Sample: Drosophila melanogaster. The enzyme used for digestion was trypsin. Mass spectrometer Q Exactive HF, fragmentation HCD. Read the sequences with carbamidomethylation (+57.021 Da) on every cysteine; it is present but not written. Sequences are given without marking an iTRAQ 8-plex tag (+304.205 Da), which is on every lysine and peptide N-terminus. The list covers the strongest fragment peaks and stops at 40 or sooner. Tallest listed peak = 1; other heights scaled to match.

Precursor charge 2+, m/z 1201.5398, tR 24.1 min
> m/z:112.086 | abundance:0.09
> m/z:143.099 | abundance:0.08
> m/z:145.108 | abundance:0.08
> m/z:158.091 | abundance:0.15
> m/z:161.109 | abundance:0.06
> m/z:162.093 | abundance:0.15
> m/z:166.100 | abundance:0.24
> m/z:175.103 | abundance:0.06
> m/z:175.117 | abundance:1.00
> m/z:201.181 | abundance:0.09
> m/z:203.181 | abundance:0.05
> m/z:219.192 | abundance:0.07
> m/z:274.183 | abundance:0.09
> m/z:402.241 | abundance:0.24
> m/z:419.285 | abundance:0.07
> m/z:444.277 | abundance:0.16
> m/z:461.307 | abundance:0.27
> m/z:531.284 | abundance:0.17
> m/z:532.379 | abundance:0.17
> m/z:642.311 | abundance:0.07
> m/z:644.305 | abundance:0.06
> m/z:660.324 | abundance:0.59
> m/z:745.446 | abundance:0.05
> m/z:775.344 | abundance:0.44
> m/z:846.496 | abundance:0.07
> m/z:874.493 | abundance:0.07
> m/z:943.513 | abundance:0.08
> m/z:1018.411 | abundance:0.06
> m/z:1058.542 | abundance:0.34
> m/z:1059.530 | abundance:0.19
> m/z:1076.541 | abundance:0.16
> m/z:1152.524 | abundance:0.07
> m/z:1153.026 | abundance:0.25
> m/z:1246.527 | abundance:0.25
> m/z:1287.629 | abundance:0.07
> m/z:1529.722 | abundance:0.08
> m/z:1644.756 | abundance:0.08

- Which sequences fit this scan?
  RVANES(+79.97)DVEQDDEEQVR
Assignment confidence: very strong

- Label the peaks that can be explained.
  112.086	Imm-R-NH3
158.091	y1-NH3
175.117	y1
274.183	y2
402.241	y3
461.307	b1
531.284	y4
532.379	a2
642.311	y5-H2O
660.324	y5
745.446	b4
775.344	y6
846.496	a5
874.493	b5
943.513	b6-H3PO4
1058.542	b7-H3PO4
1152.524	precursor-H3PO4 2+
1246.527	y10
1529.722	b11-H3PO4
1644.756	b12-H3PO4

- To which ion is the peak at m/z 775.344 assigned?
  m/z 775.344 is labelled y6, which refers to the last 6 residues (DEEQVR), charge 1+.

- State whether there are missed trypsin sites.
  Total missed: 1 (after R1).

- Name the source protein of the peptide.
  Major facilitator superfamily transporter 16, isoform B (MFS16, Q8MLW5), residues 303 to 319.